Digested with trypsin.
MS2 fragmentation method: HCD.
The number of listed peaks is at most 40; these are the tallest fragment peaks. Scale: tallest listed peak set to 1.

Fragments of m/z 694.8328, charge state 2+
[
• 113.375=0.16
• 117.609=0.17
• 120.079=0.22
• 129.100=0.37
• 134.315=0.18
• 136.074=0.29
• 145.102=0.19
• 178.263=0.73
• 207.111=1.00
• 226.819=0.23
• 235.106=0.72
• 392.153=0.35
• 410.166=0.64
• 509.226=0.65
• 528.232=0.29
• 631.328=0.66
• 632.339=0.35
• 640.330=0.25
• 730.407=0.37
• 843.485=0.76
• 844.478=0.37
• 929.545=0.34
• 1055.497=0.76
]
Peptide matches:
  SFVTDDIDVYSK | 60%
Ions assigned: 1055.50 is y9, 235.11 is b2, 207.11 is a2, 120.08 is immonium F, 136.07 is immonium Y